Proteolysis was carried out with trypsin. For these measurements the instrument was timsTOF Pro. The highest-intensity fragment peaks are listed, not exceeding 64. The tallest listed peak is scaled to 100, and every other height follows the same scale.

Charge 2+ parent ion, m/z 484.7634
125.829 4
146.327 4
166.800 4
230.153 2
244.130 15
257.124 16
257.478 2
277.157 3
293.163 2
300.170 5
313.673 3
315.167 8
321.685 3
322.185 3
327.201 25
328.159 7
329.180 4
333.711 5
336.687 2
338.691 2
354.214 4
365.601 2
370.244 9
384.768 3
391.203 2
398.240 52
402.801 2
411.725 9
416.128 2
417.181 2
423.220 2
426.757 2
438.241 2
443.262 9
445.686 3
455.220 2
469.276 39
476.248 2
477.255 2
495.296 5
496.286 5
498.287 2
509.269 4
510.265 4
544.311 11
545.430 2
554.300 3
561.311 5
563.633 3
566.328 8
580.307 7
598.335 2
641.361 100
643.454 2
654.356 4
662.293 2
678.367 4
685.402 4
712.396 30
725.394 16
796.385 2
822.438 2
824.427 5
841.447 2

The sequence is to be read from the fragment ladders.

Precursor record: m/z 484.7634 | charge 2+ | neutral mass 967.512 Da.

y series, reading in from the C-terminus, initial value water plus a proton (19.018):
y2 244.130: +225.112 = perhaps P + Q (order unknown)
y3 315.167: +71.037 = A
y4 443.262: +128.095 = K
y5 544.311: +101.049 = T
y6 641.361: +97.050 = P
y7 712.396: +71.035 = A
Gap from the last y ion to MH+: 256.12 = a gap consistent with Q + Q

b ladder, read from the N-terminal end, beginning with a proton (1.007):
b 257.124: +256.117 = a gap consistent with Q + Q
b 328.159: +71.035 = A
b 654.356: +326.197 = an unassigned stretch
b 725.394: +71.038 = A
b 822.438: +97.044 = P
Step from the last b ion to MH+ less water: 128.07 = Q

From these steps alone: {256.117}APTKAPQ.

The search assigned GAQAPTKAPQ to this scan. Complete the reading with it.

Gap 256.117 -> GAQ (256.117)
Whole peptide: calculated 967.509 Da, measured 967.512.

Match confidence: 99%
Labelled peaks:
244.130,y2
315.167,y3
443.262,y4
544.311,y5
641.361,y6
712.396,y7
257.124,b3
328.159,b4
654.356,b7
725.394,b8
822.438,b9
411.725,b9^2
476.248,precursor-NH3^2
327.201,int. PTK
398.240,int. APTK